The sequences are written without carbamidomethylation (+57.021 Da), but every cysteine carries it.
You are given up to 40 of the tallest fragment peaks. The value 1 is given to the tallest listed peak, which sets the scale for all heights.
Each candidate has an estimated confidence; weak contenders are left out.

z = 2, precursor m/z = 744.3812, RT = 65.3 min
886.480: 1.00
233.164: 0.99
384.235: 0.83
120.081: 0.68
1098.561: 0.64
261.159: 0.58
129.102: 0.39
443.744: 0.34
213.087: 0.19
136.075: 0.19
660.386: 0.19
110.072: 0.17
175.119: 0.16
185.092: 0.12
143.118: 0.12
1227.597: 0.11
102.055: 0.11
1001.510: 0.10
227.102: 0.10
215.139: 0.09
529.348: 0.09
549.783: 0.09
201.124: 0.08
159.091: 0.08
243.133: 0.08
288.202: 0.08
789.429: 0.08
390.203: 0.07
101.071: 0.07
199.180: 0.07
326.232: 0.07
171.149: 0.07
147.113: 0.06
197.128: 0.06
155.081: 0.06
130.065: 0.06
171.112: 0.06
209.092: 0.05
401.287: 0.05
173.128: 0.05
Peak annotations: 175.12 (y1), 288.20 (y2), 401.29 (y3), 529.35 (y4), 660.39 (y5), 789.43 (y6), 886.48 (y7), 443.74 (y7^2+), 1001.51 (y8), 1098.56 (y9), 549.78 (y9^2+), 1227.60 (y10), 261.16 (b2), 390.20 (b3), 233.16 (a2), 185.09 (PD-CO internal), 209.09 (EP-H2O internal), 213.09 (PD internal), 215.14 (LE-CO internal), 227.10 (EP internal), 243.13 (LE internal), 101.07 (imm. Q), 102.06 (imm. E), 120.08 (imm. F)
Suggested sequence: FLEPDPEMQLLR, 0.99
Mods: none | Chemical formula: C67H106N16O20S | Calculated monoisotopic mass: 1486.7490 Da | Error: -0.8 ppm | Explained intensity: 71% | Order not fixed by the main ion series: F1-L2

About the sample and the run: In terms of species, the sample is from Homo sapiens. Sample details: material: ejaculated spermatozoa. Fragmentation by HCD.